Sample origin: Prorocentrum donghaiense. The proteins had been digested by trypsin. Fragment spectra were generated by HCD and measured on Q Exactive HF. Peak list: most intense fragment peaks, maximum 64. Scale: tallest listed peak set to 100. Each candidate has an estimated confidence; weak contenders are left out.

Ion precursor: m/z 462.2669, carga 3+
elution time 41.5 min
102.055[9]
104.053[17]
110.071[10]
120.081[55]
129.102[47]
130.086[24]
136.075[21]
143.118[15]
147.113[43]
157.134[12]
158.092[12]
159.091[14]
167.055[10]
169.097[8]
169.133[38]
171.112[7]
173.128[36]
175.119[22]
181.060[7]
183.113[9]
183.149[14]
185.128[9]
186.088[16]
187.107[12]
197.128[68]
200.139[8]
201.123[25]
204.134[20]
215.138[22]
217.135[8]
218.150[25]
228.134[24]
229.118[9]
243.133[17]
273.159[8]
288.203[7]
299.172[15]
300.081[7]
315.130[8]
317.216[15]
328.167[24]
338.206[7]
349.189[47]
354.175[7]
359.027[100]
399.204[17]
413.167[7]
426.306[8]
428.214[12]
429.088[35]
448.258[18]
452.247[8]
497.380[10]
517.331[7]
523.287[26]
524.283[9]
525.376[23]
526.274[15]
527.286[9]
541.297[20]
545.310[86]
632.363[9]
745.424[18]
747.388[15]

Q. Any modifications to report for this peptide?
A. None to report.

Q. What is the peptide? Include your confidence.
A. EIINAVSIPVMAK (almost certain, 99%)

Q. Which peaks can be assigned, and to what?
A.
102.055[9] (a1)
104.053[17] (M immonium)
110.071[10] (none)
120.081[55] (none)
129.102[47] (y1-H2O)
130.086[24] (y1-NH3)
136.075[21] (none)
143.118[15] (none)
147.113[43] (y1)
157.134[12] (none)
158.092[12] (none)
159.091[14] (none)
167.055[10] (none)
169.097[8] (none)
169.133[38] (none)
171.112[7] (none)
173.128[36] (none)
175.119[22] (none)
181.060[7] (none)
183.113[9] (none)
183.149[14] (none)
185.128[9] (none)
186.088[16] (none)
187.107[12] (none)
197.128[68] (none)
200.139[8] (y2-H2O)
201.123[25] (y2-NH3)
204.134[20] (none)
215.138[22] (a2)
217.135[8] (none)
218.150[25] (y2)
228.134[24] (none)
229.118[9] (none)
243.133[17] (b2)
273.159[8] (y5++)
288.203[7] (none)
299.172[15] (internal INA)
300.081[7] (none)
315.130[8] (none)
317.216[15] (none)
328.167[24] (internal PVM)
338.206[7] (b3-H2O)
349.189[47] (y3)
354.175[7] (none)
359.027[100] (none)
399.204[17] (internal PVMA)
413.167[7] (none)
426.306[8] (none)
428.214[12] (none)
429.088[35] (none)
448.258[18] (y4)
452.247[8] (b4-H2O)
497.380[10] (none)
517.331[7] (none)
523.287[26] (b5-H2O)
524.283[9] (none)
525.376[23] (none)
526.274[15] (none)
527.286[9] (none)
541.297[20] (b5)
545.310[86] (y5)
632.363[9] (none)
745.424[18] (y7)
747.388[15] (none)

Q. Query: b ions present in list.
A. b2 and b5.

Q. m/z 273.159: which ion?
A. The signal at m/z 273.159 is annotated y5++: the last 5 residues (PVMAK), charge 2+.